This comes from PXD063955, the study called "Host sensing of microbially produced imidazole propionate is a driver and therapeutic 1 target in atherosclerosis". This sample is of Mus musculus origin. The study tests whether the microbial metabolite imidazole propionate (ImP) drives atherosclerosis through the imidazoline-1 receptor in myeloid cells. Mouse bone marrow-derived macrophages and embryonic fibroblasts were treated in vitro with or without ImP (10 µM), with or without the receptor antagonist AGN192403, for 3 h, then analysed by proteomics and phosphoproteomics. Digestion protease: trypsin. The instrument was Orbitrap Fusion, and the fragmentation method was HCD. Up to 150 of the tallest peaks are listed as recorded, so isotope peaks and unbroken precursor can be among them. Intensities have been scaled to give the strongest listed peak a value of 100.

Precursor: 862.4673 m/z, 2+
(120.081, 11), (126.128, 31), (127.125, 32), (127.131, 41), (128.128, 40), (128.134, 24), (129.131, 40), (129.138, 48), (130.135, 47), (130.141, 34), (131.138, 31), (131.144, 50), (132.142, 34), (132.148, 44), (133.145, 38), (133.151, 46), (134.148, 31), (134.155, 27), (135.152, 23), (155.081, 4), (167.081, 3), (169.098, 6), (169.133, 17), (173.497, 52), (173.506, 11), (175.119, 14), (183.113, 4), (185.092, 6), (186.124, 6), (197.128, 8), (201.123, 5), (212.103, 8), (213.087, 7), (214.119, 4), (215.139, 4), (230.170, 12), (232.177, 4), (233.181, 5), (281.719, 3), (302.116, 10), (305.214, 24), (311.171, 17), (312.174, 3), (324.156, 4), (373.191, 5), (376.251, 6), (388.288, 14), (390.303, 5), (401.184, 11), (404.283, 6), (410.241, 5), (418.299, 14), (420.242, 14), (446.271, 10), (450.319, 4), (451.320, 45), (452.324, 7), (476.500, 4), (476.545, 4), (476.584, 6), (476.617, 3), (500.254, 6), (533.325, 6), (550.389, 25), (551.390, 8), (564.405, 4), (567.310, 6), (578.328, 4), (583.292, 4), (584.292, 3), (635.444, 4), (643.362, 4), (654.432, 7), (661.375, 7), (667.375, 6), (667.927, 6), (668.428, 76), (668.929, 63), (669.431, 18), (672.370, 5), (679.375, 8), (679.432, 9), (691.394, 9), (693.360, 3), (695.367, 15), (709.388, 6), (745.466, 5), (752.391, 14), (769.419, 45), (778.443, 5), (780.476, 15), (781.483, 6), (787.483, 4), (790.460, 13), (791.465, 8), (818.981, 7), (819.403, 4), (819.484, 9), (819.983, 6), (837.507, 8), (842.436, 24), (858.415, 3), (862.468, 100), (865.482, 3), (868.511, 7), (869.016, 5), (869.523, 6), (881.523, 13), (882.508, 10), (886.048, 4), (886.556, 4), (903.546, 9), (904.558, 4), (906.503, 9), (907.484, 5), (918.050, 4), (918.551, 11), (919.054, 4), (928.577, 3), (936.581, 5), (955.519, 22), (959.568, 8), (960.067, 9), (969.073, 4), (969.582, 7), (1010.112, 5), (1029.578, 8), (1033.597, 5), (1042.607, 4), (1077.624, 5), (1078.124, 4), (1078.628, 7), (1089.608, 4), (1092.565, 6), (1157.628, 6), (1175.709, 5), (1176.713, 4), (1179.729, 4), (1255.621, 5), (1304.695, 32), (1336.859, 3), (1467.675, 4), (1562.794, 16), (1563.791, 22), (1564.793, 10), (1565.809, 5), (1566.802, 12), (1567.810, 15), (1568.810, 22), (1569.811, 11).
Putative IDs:
1. [TMTpro]-DFQFLPPELTGR: 99%
Modified residues: a TMTpro tag on the N-terminus; Chemical formula: C74[13C]7H123N17[15N]2O22; Theoretical neutral mass: 1722.9266 Da; Precursor mass error: -3.8 ppm; Share of listed intensity explained: 51%; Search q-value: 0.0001; From protein: Transforming acidic coiled-coil-containing protein 3 (Tacc3, Q9JJ11); Organism: Mus musculus; Neutral mass: 1722.920 Da
Fragment matches: Imm-F = 120.081, reporter = 126.128, reporter = 127.125, reporter = 127.131, reporter = 128.128, reporter = 128.134, reporter = 129.131, reporter = 129.138, reporter = 130.135, reporter = 130.141, reporter = 131.138, reporter = 131.144, reporter = 132.142, reporter = 132.148, reporter = 133.145, reporter = 133.151, reporter = 134.148, reporter = 134.155, reporter = 135.152, y1 = 175.119, cleaved tag = 305.214, internal-PPE = 324.156, b1 = 420.242, y4 = 446.271, b2 = 567.310, a3 = 667.375, y6 = 672.370, b3 = 695.367, y7-NH3 = 752.391, y7 = 769.419, b4 = 842.436, prec++ = 862.468, y8-NH3 = 865.482, y8 = 882.508, b5 = 955.519, y9 = 1029.578, y10 = 1157.628, y11 = 1304.695
Probably mixed in: [TMTpro]-VETGVLK[TMTpro]PGM[Oxidation]VVTFAPVNVTTEVK[TMTpro]/4 at m/z 861.75, with y1 = 451.320, b2 = 533.325, y2 = 550.389, y3 = 679.432, b4 = 691.394, y4 = 780.476, b5 = 790.460, y5 = 881.523, b6 = 903.546